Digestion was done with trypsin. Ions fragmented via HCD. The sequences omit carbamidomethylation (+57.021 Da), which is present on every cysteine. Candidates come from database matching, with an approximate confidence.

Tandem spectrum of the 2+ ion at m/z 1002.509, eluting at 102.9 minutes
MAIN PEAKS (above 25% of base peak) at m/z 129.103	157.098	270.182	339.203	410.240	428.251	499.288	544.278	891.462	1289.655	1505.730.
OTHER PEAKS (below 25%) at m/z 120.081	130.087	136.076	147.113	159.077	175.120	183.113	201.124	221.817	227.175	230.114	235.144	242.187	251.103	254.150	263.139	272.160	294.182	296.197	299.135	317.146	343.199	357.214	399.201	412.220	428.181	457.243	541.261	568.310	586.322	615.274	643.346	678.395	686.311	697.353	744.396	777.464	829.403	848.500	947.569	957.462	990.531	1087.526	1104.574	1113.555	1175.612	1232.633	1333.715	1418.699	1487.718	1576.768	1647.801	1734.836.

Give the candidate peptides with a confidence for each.
[Carbamyl]-IISAASEGGANVFTVSYFK
Probability correct: 0.99

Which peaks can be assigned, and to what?
m/z 410.240: b4-H2O
m/z 339.203: b3-H2O
m/z 544.278: y4
m/z 1289.655: y12
m/z 428.251: b4
m/z 270.182: b2
m/z 499.288: b5
m/z 157.098: b1
m/z 891.462: y7
m/z 1505.730: y14
m/z 129.103: a1
m/z 744.396: y6
m/z 294.182: y2
m/z 357.214: b3
m/z 1104.574: y9
m/z 1232.633: y11
m/z 643.346: y5
m/z 1576.768: y15
m/z 1418.699: y13
m/z 457.243: y3
m/z 254.150: int(ISA-H2O)
m/z 147.113: y1
m/z 1175.612: y10
m/z 1113.555: b12
m/z 343.199: int(ISAA)
m/z 120.081: immonium F
m/z 990.531: y8
m/z 568.310: b6-H2O
m/z 697.353: b7-H2O
m/z 230.114: int(SAA)
m/z 136.076: immonium Y
m/z 586.322: b6
m/z 159.077: int(SA)
m/z 1734.836: y17
m/z 130.087: y1-NH3
m/z 201.124: int(IS)
m/z 272.160: int(ISA)
m/z 1647.801: y16
m/z 251.103: int(SY)
m/z 242.187: a2
m/z 183.113: int(IS-H2O)
m/z 1487.718: y14-H2O
m/z 317.146: int(SAAS)
m/z 829.403: b9

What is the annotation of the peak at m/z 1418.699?
m/z 1418.699: y13, the last 13 residues (EGGANVFTVSYFK), charge 1+.

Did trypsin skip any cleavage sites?
No site was missed.

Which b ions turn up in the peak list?
b1, b2, b3, b4, b5, b6, b9 and b12.

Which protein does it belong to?
Aspartate--tRNA ligase, cytoplasmic (DARS1, P14868), residues 223 to 241.